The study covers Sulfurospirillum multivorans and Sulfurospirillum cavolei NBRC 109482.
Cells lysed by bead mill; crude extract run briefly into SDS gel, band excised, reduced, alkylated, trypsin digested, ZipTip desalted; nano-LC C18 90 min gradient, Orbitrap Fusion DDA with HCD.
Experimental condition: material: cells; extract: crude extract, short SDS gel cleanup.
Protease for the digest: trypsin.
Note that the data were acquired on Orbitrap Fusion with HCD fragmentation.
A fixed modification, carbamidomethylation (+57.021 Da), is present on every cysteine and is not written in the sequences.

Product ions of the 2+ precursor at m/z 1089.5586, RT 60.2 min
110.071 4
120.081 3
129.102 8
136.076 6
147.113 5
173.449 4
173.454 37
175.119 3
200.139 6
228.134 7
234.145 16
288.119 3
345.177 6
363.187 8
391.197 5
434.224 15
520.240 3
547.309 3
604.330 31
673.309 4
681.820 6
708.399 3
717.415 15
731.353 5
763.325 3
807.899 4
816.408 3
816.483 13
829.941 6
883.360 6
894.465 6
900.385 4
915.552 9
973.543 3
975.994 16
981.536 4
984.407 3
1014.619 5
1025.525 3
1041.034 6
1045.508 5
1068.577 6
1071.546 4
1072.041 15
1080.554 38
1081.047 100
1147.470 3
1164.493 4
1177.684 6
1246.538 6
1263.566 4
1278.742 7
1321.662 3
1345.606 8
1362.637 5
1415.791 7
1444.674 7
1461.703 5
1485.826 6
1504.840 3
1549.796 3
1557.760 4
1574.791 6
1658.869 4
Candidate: QVYEGGEHTYVVVIGLAESK, 99%
PTMs: none
Theoretical neutral mass: 2177.1004 Da
Explained intensity: 81%
Bonds covered: 17 of 19
Order taken from the database: G5-E7
Peak assignments:
110.071	Imm-H
129.102	y1-H2O
136.076	Imm-Y
147.113	y1
200.139	a2
228.134	b2
234.145	y2
288.119	int(AES)
345.177	y3-H2O
363.187	y3
391.197	b3
434.224	y4
520.240	b4
547.309	y5
604.330	y6
673.309	b12-NH3++
681.820	b12++
708.399	y13++
717.415	y7
731.353	b13++
763.325	b7
807.899	b15-NH3++
816.408	b15++
816.483	y8
829.941	y16++
883.360	b8-NH3
894.465	y17++
900.385	b8
915.552	y9
975.994	y18++
984.407	b9-NH3
1014.619	y10
1025.525	y19++
1080.554	parent-H2O++
1081.047	parent-NH3++
1147.470	b10-NH3
1164.493	b10
1177.684	y11
1246.538	b11-NH3
1263.566	b11
1278.742	y12
1345.606	b12-NH3
1362.637	b12
1415.791	y13
1444.674	b13-NH3
1461.703	b13
1557.760	b14-NH3
1574.791	b14
1658.869	y16